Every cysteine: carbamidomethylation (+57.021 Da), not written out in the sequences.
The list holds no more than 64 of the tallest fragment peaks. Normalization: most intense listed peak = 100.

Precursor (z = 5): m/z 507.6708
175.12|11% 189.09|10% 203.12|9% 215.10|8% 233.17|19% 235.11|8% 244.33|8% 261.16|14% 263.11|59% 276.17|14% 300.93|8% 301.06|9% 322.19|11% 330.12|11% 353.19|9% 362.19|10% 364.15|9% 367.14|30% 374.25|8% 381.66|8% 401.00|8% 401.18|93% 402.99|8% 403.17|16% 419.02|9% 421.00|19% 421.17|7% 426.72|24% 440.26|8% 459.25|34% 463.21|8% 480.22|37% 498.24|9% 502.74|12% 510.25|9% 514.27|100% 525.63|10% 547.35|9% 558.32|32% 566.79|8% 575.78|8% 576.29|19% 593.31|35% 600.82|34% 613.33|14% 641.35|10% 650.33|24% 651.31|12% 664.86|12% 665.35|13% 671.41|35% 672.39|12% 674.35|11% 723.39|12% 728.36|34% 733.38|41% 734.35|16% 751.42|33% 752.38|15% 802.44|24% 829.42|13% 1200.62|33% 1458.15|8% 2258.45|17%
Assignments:
  175.12 y1
  276.17 internal-FK
  322.19 y2
  401.18 b3
  459.25 y3
  514.27 b4
  525.63 y13³⁺
  558.32 y4
  600.82 y10²⁺
  613.33 b5
  664.86 y11²⁺
  671.41 y5
  674.35 y17³⁺
  728.36 b6
  802.44 y6
  829.42 b7
  1200.62 y10
Best hit: REDIVDTMVFKPSDVMLVHFR (99%)
Chemical formula: C113H180N30O32S2
Precursor mass error: +14.0 ppm
Share of listed intensity explained: 42%
Protein match: Ataxin-2-like protein (ATXN2L, Q8WWM7)
Protein positions: 176-196
Neutral mass: 2533.318 Da
Order not shown by the fragments: R1-D3, V9-F10, P12-V15

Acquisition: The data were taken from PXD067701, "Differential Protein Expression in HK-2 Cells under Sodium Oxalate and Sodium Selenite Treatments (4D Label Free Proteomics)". Species sampled: Homo sapiens. Conditions of this sample: strain: HK-2; material: cells. Digestion enzyme: trypsin. Instrument and fragmentation method: Q Exactive, HCD.